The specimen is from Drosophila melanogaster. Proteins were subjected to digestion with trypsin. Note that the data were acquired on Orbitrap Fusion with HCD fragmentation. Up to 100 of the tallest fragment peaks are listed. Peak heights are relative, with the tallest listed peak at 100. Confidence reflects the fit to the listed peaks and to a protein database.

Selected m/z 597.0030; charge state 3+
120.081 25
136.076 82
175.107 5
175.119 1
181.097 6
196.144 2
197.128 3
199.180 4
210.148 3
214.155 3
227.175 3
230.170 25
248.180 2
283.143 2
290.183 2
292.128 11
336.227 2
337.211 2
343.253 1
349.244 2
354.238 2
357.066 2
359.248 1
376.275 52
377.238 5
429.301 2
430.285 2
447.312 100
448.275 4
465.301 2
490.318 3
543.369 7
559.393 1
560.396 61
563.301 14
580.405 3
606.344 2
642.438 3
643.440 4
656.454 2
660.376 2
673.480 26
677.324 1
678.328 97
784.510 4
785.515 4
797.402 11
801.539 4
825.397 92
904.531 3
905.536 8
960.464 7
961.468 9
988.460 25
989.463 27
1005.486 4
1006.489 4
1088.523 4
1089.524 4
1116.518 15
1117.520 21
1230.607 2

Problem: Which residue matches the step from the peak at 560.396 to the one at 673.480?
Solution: For a gap of 113.084, the match is leucine or isoleucine (L/I), with residue mass 113.084.

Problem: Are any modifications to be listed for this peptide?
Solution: Yes, list a TMT 6/10/11-plex tag on the N-terminus and a TMT 6/10/11-plex tag on K11.

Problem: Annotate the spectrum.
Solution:
y1+ +K(tmt): 376.275
y2+ +A: 447.312
y3+ +L: 560.396
y4+ +L: 673.480
y5+ +Q: 801.539
b1+ +(tmt)-F: 377.238
b2+ +A: 448.275
b3+ +D: 563.301
b4+ +D: 678.328
b5+ +F: 825.397
b6+ +Y: 988.460
b7+ +Q: 1116.518
y1-NH3+: 359.248
y2-H2O+: 429.301
y2-NH3+: 430.285
y3-NH3+: 543.369
y4-NH3+: 656.454
y5-NH3+: 784.510
a1+: 349.244
a5+: 797.402
a6+: 960.464
a7+: 1088.523
int. LL-CO: 199.180
int. LL: 227.175
int. YQ: 292.128
imm. F: 120.081
imm. Y: 136.076
tag ion: 230.170
y5-NH3+ iso1: 785.515
b6+ iso1: 989.463
a7+ iso1: 1089.524

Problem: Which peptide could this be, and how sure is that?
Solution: (tmt)-FADDFYQLLAK(tmt)
Match confidence: high, 99%
Alternatives: none in contention

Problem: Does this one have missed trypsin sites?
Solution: Count: 0.

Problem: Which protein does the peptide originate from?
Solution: IP21982p (Spn2-RA, C5WLL8), residues 18 to 28 (not unique: other genes encoding it, 1).